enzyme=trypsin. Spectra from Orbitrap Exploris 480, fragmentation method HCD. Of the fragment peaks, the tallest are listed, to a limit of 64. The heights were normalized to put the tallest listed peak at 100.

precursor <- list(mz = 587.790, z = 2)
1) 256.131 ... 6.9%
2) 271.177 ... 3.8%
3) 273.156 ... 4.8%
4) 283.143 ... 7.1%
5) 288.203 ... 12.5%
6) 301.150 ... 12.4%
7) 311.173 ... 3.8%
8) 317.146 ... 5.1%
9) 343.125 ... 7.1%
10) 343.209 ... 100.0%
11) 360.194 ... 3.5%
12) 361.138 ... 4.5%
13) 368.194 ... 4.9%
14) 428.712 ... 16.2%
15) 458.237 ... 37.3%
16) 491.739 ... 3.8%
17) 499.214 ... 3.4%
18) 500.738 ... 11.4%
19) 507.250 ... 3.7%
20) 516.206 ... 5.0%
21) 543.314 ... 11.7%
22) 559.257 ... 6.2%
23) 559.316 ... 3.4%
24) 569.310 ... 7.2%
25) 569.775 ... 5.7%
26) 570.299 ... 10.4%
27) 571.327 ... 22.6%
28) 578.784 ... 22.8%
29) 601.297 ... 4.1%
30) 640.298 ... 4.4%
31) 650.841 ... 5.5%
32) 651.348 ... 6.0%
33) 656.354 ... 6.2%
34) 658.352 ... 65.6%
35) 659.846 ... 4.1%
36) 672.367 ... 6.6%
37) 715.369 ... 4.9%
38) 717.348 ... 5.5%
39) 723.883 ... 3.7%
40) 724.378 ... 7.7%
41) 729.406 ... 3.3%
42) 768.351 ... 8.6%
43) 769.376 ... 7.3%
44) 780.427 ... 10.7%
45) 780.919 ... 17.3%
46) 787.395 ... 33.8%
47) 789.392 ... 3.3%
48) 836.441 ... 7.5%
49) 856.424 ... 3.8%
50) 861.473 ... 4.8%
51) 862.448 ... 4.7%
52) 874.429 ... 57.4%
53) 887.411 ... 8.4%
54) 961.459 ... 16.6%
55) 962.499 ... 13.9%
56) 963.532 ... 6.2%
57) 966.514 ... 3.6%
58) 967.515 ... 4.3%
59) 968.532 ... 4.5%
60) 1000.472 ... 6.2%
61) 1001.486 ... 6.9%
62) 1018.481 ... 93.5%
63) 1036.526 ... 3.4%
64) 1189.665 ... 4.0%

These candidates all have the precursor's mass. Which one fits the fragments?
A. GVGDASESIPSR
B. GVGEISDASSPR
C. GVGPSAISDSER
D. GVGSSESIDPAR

Answer: D
Match counts for b and y ions: 4 for A, 3 for B, 4 for C and 10 for D.

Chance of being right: 99%
Fragment annotation:
343.209,y(3)
458.237,y(4)
571.327,y(5)
658.352,y(6)
787.395,y(7)
874.429,y(8)
961.459,y(9)
1018.481,y(10)
301.150,b(4)
717.348,b(8)
856.424,y(8)-H2O
428.712,y(8)-H2O++
500.738,y(10)-H2O++
283.143,b(4)-H2O
499.214,b(6)-H2O
273.156,a(4)
578.784,precursor-H2O++
361.138,int(GSSE)